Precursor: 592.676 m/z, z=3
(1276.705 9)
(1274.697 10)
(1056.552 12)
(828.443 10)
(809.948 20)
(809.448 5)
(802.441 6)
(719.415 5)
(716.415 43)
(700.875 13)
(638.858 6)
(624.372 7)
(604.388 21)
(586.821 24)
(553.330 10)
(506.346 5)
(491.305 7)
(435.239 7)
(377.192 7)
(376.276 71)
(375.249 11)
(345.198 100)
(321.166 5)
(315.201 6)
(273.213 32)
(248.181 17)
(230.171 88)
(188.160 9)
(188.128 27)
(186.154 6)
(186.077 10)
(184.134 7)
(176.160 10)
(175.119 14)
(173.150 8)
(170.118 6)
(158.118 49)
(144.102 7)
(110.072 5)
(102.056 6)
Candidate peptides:
1) [+229.1629]-DPSGNK[+229.1629]DLDK[+229.1629] - high
Chemical formula: C68[13C]12H133N16[15N]3O25; Intensity explained: 54%; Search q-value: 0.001; Species: Mus musculus
Peaks accounted for: b1 345.198; tag ion 230.171; y1 376.276; y9(2+) 716.415; b7(2+) 586.821; y3 604.388; b9(2+) 700.875; int. PSGNK[+229.1629]D 828.443; y2 491.305; y7(2+) 624.372; y4 719.415

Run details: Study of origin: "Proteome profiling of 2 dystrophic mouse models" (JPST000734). Taxonomy: Mus musculus. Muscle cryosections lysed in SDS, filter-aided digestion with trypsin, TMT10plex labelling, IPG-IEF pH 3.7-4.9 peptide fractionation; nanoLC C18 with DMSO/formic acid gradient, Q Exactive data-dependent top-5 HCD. The digest was prepared with trypsin. Instrument: Q Exactive; fragmentation: HCD.